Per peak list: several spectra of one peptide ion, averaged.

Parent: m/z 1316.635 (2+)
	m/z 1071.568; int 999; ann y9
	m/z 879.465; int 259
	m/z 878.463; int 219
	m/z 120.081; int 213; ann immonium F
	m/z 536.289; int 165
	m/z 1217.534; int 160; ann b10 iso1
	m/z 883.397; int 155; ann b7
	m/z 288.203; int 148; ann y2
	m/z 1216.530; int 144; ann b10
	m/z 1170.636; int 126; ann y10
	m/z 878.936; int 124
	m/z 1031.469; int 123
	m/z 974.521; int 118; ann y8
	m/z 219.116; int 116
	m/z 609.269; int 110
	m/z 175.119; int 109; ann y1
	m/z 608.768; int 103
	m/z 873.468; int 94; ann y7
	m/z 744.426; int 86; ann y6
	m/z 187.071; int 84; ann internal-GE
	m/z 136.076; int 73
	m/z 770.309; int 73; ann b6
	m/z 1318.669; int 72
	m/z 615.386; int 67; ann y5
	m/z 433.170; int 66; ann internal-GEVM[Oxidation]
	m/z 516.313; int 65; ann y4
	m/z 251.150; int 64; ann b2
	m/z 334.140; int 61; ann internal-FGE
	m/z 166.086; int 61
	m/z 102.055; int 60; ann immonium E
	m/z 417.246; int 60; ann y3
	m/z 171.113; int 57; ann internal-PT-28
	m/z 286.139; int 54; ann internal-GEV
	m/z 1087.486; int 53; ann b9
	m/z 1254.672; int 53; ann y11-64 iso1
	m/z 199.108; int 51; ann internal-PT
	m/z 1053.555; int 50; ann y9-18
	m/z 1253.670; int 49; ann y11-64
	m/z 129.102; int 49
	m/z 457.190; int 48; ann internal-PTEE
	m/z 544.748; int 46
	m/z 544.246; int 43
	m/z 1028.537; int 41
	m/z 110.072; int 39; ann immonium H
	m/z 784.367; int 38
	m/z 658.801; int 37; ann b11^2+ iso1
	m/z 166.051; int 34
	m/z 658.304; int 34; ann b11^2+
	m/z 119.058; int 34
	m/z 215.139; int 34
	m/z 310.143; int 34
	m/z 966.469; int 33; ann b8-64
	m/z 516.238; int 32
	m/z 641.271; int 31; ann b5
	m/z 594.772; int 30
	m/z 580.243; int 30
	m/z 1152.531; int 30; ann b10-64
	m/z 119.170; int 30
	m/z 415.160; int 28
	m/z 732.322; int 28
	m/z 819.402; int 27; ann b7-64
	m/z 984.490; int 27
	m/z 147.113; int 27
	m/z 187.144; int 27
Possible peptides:
* LHNM[Oxidation]EELFGEVM[Oxidation]VPTEEVVEIR | 99%
Monoisotopic mass: 2631.2560 Da
Bonds covered: 17 of 21

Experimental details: Source organism: Escherichia coli. Dissociation method: HCD.